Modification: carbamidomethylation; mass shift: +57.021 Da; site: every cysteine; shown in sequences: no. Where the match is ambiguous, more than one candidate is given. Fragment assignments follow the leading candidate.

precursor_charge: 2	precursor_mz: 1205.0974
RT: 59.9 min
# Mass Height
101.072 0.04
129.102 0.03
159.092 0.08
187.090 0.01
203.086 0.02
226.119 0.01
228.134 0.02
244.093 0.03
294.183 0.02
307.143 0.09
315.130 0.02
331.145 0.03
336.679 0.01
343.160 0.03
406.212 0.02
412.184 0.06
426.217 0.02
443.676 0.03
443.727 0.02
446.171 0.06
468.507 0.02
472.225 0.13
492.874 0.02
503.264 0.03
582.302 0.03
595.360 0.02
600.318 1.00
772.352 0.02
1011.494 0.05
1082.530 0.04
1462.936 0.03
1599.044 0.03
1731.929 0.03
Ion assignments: 101.072 imm. Q, 129.102 y1-H2O, 203.086 b2, 226.119 int PQ, 228.134 int NL, 244.093 int QD, 294.183 int PPV, 307.143 y2, 315.130 int AQD, 331.145 b3, 343.160 int QDV, 406.212 y3, 412.184 int PQAD, 446.171 b4, 503.264 y4, 582.302 y11-H2O++, 600.318 y5, 1011.494 y9, 1082.530 y10
Peptide: MAQDVNLDLVEVAPQADPPVCK, fairly high
Mods: only the fixed ones
Precursor mass error: +3.6 ppm
Intensity explained: 77%
Bonds covered: 9 of 21
Measured neutral mass: 2408.180 Da
Residues the ladder does not order: M1-A2, V5-V12, P14-D17, C21-K22

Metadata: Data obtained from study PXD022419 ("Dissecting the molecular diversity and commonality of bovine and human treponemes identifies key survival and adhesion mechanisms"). Experimental condition: material: cell pellet. Proteins were cut into peptides with trypsin. Instrument = Q Exactive.